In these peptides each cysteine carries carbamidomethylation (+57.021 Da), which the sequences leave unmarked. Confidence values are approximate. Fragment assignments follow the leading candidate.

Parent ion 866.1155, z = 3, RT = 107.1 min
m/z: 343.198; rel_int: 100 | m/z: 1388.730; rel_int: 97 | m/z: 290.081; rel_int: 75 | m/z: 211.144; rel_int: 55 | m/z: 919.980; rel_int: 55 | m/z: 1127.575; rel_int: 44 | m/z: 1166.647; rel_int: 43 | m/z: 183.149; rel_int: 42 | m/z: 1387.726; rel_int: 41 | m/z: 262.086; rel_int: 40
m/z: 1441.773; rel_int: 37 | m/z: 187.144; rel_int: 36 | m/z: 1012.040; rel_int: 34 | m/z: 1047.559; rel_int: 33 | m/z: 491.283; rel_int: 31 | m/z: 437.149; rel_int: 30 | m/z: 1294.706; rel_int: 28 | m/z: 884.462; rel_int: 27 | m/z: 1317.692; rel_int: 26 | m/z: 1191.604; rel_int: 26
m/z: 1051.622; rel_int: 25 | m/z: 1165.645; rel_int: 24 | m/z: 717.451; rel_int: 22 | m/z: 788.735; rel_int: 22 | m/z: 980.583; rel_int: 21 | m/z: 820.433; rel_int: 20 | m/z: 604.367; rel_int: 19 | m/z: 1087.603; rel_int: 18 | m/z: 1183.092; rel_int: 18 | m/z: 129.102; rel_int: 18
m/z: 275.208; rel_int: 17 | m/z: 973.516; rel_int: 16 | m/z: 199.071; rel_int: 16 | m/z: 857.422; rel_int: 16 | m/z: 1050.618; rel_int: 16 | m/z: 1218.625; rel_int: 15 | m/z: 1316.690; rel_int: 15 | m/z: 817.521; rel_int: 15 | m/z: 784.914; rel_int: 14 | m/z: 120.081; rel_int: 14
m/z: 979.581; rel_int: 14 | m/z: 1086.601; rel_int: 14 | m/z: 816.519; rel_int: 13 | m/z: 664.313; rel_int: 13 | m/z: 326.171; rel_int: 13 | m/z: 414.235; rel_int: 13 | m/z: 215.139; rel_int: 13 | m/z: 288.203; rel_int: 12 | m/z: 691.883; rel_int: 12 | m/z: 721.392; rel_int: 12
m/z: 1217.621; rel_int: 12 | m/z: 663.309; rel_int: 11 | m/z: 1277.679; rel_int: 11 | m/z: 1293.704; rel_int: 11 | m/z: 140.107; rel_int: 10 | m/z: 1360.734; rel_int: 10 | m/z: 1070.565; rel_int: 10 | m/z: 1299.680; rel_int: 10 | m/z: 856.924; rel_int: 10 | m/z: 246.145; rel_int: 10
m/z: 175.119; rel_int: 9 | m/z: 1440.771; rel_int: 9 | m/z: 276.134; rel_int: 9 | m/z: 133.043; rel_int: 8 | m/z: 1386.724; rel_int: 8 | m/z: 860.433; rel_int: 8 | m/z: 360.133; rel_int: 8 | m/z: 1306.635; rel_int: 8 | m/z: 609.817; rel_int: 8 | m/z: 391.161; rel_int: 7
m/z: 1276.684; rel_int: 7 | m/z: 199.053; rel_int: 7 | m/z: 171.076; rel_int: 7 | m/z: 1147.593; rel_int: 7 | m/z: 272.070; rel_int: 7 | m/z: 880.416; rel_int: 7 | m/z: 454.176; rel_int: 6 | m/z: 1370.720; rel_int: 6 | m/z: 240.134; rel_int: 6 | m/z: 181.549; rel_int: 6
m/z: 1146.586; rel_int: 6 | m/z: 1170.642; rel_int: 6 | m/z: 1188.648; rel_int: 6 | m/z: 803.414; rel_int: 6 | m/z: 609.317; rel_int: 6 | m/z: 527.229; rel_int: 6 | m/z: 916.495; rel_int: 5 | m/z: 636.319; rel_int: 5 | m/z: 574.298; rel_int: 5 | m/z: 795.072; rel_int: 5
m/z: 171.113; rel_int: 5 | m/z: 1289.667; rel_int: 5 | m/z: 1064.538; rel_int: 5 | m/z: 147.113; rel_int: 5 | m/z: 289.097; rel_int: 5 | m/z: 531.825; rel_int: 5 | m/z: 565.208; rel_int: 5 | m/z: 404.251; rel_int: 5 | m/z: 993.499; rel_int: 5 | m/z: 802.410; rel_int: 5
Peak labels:
mz,ion
175.119,y1
288.203,y2
973.516,y8
1070.565,y9
691.883,y12^2+
784.914,y14^2+
820.433,y15^2+
884.462,y16^2+
919.980,y17^2+
1012.040,y18^2+
1047.559,y19^2+
1127.575,y20^2+
1191.604,y21^2+
215.139,b2
343.198,b3
1183.092,y21-17^2+
326.171,b3-17
803.414,b15-18^2+
187.144,a2
860.433,precursor-17^3+
360.133,internal QCA
133.043,C(cam) immonium
Leading candidate: TIQCAK[+56.0262]AQAGEGVRPSPMQLELR [90%]
Chemical formula: C109H186N34O35S2; Calculated mass: 2595.3261 Da; Precursor mass error: -0.6 ppm; Intensity explained: 30%; Bond coverage: 13 of 22; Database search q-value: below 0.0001; From protein: Pyridoxal kinase (PDXK, O00764); Order taken from the database: T1-I2, G10-E11, G12-R14, S16-E21

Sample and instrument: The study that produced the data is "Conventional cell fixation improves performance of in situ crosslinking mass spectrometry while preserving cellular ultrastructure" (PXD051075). The study's record names Escherichia coli and Homo sapiens. Recorded for this sample: strain: A549; material: cells; treatment: no fixation; dose: 1 mM labeling reagent; time: 30 min labeling; medium: Ham's F-12K with 10% FBS. Protease used: trypsin. The peptide ions were fragmented by HCD; the mass spectrometer was Orbitrap Eclipse.